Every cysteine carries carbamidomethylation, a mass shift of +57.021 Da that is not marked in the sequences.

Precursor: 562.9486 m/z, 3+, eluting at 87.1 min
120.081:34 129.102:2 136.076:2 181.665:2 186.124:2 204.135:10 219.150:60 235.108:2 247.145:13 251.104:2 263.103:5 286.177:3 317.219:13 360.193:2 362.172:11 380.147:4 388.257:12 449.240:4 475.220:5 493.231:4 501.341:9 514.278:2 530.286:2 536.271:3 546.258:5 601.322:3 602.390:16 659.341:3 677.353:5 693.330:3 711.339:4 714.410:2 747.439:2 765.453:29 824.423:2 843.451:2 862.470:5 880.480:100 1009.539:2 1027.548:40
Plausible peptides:
1. TPGDMQTIELAAFHR (90%)
Modified residues: none
Bond coverage: 4 of 14
Observed mass: 1685.824 Da
Peak labels: imm. F = 120.081 | y5 = 601.322 | y7 = 843.451 | y4 = 530.286 | y6 = 714.410
Further peaks fit a co-eluting peptide: VFDYTLAIGK (2+, m/z 563.81): y2 = 204.135 | b2 = 247.145 | y3 = 317.219 | b3 = 362.172 | y4 = 388.257 | y5 = 501.341 | y6 = 602.390 | y7 = 765.453 | y8 = 880.480 | y9 = 1027.548

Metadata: organism=Mycobacterium tuberculosis H37Rv. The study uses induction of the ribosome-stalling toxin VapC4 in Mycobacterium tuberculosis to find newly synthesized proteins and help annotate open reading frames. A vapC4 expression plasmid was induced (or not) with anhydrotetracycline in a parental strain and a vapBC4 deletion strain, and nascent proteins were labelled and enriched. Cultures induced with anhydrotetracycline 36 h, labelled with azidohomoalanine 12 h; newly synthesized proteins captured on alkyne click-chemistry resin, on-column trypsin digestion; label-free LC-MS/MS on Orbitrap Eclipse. Proteins were proteolysed with trypsin. Note that the instrument was Orbitrap Eclipse.